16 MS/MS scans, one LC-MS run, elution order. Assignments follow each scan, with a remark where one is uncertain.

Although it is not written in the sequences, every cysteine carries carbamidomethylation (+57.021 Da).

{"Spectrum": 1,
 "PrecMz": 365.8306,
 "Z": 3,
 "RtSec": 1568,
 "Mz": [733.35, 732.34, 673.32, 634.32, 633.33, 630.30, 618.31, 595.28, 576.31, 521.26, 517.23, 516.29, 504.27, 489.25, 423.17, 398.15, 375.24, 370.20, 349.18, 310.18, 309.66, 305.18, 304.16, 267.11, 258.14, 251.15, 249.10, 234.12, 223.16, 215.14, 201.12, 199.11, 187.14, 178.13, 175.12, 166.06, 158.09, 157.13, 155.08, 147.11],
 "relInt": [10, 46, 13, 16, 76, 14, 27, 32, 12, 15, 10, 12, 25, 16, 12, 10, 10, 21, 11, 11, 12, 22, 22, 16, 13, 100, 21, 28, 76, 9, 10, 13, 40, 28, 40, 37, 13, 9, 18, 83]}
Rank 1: EHMETYGTK - 0.85 / something else - 0.15
Ion assignments:
147.11 → y1
305.18 → y3
267.11 → b2
398.15 → b3
249.10 → b2-18

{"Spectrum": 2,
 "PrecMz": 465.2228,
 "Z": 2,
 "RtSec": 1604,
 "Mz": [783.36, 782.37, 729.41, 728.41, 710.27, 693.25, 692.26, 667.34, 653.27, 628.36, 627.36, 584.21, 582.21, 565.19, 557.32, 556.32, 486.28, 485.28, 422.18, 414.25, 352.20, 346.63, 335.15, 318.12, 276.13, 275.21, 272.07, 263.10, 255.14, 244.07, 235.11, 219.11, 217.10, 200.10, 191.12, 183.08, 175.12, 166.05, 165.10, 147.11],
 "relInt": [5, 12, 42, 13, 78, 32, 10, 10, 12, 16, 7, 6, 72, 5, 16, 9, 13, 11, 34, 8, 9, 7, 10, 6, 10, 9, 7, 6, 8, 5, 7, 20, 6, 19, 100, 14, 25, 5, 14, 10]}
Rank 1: FDYNDKK - 0.90
Ion assignments:
147.11 → y1
275.21 → y2
667.34 → y5
782.37 → y6
263.10 → b2
235.11 → a2

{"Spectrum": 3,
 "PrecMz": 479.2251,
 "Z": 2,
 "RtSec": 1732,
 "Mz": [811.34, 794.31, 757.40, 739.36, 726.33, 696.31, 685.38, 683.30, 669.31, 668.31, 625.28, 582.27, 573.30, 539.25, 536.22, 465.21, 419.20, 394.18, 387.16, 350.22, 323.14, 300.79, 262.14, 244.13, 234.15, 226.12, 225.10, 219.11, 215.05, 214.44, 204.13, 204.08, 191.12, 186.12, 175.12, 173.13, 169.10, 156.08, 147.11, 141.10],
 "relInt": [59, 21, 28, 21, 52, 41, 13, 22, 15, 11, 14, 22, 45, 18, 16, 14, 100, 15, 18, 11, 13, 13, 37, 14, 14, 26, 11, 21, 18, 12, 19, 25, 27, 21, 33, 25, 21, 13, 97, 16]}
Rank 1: RFDYNDK - 0.95
Ion assignments:
147.11 → y1
262.14 → y2
539.25 → y4
419.20 → b3
582.27 → b4
696.31 → b5
811.34 → b6
244.13 → y2-18
794.31 → b6-17

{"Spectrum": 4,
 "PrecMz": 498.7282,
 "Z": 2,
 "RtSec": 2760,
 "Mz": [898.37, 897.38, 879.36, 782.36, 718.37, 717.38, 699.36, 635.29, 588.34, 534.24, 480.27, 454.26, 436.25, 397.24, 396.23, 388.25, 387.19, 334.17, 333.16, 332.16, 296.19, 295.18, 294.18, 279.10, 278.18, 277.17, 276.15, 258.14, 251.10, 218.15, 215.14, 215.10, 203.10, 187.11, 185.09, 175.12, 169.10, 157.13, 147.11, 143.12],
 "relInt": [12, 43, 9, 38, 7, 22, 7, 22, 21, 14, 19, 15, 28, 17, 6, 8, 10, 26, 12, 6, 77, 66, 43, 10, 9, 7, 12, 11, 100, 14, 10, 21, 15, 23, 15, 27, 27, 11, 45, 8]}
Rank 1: VDFTEEEK - 0.99
Ion assignments:
147.11 → y1
276.15 → y2
534.24 → y4
635.29 → y5
782.36 → y6
897.38 → y7
215.10 → b2
258.14 → y2-18
387.19 → y3-18
879.36 → y7-18
187.11 → a2

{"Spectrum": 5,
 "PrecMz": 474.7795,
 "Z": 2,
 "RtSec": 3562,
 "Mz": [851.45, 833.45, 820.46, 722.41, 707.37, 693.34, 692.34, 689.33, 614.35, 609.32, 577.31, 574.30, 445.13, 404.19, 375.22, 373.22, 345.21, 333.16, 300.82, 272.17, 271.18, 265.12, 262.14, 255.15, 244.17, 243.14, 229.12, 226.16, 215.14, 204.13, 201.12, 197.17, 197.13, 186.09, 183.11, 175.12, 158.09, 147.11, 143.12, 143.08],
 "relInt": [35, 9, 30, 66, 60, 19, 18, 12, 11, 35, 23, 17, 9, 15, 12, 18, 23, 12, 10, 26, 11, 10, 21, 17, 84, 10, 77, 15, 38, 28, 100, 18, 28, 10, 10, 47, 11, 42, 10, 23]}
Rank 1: KIANFLDK - 0.98
Ion assignments:
147.11 → y1
262.14 → y2
375.22 → y3
707.37 → y6
820.46 → y7
Looks chimeric with: M[+15.9949]CHPSVDGFTPR (3+, m/z 473.88): y1 175.12, y2 272.17, y3 373.22, b3 445.13, y5 577.31, y6 692.34

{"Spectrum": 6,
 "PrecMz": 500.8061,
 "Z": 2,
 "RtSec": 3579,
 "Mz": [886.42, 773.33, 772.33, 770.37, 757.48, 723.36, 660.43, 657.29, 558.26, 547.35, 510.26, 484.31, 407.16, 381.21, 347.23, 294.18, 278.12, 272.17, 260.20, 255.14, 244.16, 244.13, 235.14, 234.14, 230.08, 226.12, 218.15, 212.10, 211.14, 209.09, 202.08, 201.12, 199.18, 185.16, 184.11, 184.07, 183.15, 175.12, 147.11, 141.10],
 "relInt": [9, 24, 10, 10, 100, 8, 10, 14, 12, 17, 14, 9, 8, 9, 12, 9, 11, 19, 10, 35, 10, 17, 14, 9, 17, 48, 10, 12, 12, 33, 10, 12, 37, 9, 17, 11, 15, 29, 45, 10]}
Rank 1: DKPLTVSLK - 0.99
Ion assignments:
147.11 → y1
260.20 → y2
347.23 → y3
547.35 → y5
660.43 → y6
757.48 → y7
244.13 → b2
226.12 → b2-18

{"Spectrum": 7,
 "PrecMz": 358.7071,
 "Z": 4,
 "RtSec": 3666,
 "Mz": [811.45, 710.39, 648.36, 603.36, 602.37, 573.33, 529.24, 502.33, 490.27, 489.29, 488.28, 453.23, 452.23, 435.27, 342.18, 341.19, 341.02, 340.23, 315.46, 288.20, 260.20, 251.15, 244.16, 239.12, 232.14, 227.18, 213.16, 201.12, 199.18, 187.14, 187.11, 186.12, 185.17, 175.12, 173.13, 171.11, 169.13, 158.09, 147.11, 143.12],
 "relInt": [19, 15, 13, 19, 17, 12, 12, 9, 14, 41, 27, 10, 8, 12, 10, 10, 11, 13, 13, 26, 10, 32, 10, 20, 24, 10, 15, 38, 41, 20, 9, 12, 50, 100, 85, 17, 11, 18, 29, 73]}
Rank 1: AVSLLHTHTIPSR - 0.90
Ion assignments:
175.12 → y1
573.33 → y5
710.39 → y6
811.45 → y7
171.11 → b2
158.09 → y1-17
341.19 → y3-18
342.18 → y3-17
603.36 → b6-18
143.12 → a2

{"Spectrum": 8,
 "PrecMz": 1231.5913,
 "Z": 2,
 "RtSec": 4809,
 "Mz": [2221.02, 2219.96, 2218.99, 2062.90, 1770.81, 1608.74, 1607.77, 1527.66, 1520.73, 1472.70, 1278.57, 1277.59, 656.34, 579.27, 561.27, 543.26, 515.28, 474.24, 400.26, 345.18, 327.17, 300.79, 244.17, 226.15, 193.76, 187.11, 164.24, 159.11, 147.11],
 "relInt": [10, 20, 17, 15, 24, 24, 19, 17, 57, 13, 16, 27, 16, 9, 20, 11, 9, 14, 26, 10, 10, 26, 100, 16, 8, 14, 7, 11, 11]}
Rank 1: SVASFSIYSPHTGHQGYQDGVPK - 0.90
Ion assignments:
147.11 → y1
244.17 → y2
400.26 → y4
515.28 → y5
1520.73 → y14
1607.77 → y15
1770.81 → y16
187.11 → b2
345.18 → b4
579.27 → b6
2062.90 → b19
2218.99 → b21
226.15 → y2-18
327.17 → b4-18
474.24 → b5-18
561.27 → b6-18
159.11 → a2

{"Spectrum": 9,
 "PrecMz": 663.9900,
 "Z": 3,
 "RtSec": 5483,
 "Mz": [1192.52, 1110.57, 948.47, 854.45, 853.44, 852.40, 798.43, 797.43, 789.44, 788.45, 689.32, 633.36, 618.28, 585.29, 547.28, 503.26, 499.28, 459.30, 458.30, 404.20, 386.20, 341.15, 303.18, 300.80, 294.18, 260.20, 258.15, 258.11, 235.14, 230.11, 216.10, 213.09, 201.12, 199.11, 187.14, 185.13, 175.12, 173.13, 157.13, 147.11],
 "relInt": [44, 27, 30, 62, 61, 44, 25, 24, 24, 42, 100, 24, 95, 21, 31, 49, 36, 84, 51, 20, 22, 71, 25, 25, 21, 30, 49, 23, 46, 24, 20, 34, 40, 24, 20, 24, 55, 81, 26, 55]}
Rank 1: SLGVAAEGIPDQYADGEAAR - 0.90
Ion assignments:
175.12 → y1
503.26 → y5
618.28 → y6
689.32 → y7
1192.52 → y11
201.12 → b2
258.15 → b3
798.43 → b9
173.13 → a2
258.11 → internal AEG
341.15 → internal PDQ

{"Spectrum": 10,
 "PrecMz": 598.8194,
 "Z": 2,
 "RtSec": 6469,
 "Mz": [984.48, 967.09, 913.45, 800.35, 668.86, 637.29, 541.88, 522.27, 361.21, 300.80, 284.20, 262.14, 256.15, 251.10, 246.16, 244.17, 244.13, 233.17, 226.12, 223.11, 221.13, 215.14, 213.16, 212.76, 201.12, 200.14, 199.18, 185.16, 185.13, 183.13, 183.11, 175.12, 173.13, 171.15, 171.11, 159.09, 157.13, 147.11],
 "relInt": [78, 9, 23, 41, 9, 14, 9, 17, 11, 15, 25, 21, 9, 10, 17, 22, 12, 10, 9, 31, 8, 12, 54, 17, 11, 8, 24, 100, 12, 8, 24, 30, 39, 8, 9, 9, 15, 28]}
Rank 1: VIALYDFEAR - 0.99
Ion assignments:
175.12 → y1
246.16 → y2
522.27 → y4
637.29 → y5
800.35 → y6
913.45 → y7
984.48 → y8
213.16 → b2
284.20 → b3
185.16 → a2
157.13 → internal IA-28
185.13 → internal IA

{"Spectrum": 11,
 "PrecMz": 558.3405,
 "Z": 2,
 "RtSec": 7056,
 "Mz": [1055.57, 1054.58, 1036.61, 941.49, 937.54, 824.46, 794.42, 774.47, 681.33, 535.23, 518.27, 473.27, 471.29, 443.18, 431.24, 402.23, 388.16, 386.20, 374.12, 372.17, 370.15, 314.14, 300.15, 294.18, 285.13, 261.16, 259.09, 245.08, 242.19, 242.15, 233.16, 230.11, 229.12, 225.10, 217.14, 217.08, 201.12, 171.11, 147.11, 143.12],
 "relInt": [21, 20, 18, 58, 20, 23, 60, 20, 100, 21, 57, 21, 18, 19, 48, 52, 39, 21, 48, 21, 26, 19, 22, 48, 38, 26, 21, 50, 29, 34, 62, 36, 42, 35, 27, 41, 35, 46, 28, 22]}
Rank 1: LDLSILVTNK - 0.90
Ion assignments:
147.11 → y1
261.16 → y2
774.47 → y7
229.12 → b2
201.12 → a2
Looks chimeric with: LKTQPTDEEMLFIYSHFK (4+, m/z 557.53): b2 242.19, y2 294.18, y3 431.24, b4 471.29, y4 518.27, y5 681.33, y6 794.42, y7 941.49, y8 1054.58

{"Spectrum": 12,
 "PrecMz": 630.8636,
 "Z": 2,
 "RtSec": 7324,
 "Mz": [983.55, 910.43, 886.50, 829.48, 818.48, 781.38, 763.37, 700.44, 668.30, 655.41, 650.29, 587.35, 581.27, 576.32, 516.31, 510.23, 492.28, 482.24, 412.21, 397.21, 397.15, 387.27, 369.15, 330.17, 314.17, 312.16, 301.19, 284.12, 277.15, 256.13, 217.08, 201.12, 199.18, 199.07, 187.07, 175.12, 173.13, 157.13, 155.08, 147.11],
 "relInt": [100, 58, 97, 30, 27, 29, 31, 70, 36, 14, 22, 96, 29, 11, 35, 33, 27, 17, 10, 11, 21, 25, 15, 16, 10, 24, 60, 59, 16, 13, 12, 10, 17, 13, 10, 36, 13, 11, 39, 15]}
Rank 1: ESLIYLLQPGK - 0.99
Ion assignments:
147.11 → y1
301.19 → y3
655.41 → y6
818.48 → y7
217.08 → b2
330.17 → b3
412.21 → y4-17
199.07 → b2-18
312.16 → b3-18

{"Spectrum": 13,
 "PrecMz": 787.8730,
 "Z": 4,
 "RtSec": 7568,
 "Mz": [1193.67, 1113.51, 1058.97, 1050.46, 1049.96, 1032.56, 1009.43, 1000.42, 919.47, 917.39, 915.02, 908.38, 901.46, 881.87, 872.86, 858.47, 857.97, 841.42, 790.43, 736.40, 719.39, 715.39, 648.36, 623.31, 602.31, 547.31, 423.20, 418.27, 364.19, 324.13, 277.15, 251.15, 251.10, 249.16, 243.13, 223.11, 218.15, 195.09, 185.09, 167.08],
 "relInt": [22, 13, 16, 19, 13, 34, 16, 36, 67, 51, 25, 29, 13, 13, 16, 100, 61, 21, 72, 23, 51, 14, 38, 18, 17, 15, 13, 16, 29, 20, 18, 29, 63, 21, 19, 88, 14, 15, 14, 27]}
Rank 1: IHSM[+15.9949]CPDCPHPVDLSAPSVLEAATESLAK - 0.90
Ion assignments:
218.15 → y2
418.27 → y4
547.31 → y5
648.36 → y6
719.39 → y7
790.43 → y8
919.47 → y9
1032.56 → y10
251.15 → b2
881.87 → b15^2+
917.39 → b16^2+
1009.43 → b18^2+
1058.97 → b19^2+
901.46 → y9-18
872.86 → b15-18^2+
908.38 → b16-18^2+
1000.42 → b18-18^2+
1049.96 → b19-18^2+
167.08 → internal PS-18
185.09 → internal PS
243.13 → internal LE
1050.46 → b19-18^2+ iso1

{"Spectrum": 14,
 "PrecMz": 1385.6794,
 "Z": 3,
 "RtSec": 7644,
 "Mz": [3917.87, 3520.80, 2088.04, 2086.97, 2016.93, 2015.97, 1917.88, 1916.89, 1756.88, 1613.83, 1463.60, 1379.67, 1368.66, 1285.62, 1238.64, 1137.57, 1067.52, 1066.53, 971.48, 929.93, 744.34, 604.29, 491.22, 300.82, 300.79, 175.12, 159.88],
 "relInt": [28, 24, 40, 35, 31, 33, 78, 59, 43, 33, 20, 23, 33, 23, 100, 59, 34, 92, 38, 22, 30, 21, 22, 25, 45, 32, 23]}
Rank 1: IEEEKDNLKSEFHLENLAVCGSNLFTAGTETTSTTLR - 0.90
Ion assignments:
175.12 → y1
1066.53 → y10
1137.57 → y11
1238.64 → y12
1756.88 → y17
1916.89 → y18
2015.97 → y19
744.34 → b6
971.48 → b8
1368.66 → y13-17
1379.67 → p-18^3+
1917.88 → y18 iso1

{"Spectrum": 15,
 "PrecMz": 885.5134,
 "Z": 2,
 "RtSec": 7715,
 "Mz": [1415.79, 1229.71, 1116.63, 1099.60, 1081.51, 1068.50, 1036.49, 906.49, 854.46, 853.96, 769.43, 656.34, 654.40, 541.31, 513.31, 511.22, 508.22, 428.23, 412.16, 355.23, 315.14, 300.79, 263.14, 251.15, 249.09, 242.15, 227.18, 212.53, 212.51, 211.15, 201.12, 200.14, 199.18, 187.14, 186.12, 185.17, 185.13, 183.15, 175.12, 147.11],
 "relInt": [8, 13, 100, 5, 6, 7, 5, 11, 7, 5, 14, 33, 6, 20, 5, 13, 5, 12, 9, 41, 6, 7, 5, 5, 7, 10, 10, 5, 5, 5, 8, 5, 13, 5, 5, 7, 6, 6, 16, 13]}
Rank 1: LIQWLPLHLPQQQR - 0.99
Ion assignments:
175.12 → y1
656.34 → y5
769.43 → y6
906.49 → y7
1116.63 → y9
1229.71 → y10
1415.79 → y11
227.18 → b2
355.23 → b3
541.31 → b4
654.40 → b5
1099.60 → y9-17
199.18 → a2
183.15 → internal LP-28
211.15 → internal LP
242.15 → internal IQ
251.15 → internal LH
315.14 → internal QW
428.23 → internal IQW

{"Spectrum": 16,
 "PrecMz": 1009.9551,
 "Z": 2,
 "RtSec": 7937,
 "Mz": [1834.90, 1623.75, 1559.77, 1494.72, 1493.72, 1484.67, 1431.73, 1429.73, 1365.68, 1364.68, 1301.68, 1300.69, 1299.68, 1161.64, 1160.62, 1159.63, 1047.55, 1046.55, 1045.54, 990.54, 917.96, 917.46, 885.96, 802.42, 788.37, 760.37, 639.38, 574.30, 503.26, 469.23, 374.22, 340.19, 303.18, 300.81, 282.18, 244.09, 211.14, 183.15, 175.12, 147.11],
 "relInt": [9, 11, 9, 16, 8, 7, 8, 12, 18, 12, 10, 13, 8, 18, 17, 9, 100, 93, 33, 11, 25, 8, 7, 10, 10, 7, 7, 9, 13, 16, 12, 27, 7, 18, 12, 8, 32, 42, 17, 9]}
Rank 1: YGGEGAESM[+15.9949]MGFFHELLK - 0.30 / YGGEGAESMM[+15.9949]GFFHELLK - 0.30 / something else - 0.40
These differ only in where the modification sits.
Ion assignments (top candidate):
147.11 → y1
639.38 → y5
990.54 → y8
1484.67 → y12

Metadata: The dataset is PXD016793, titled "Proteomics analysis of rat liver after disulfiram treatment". In terms of species, the sample is from Rattus norvegicus. The study asks how long-term dietary disulfiram changes the liver proteome in relation to its anti-obesity effects. Male Sprague-Dawley rats were fed standard diet alone or supplemented with a low or high dose of disulfiram for 12 weeks (8 per group). Livers were analysed by label-free proteomics. The sample: strain: Sprague-Dawley; material: liver; treatment: disulfiram; dose: 100 mg/kg body weight; medium: standard diet; time: 12 weeks. Protease used: trypsin. Note that the data were acquired on Q Exactive with HCD fragmentation.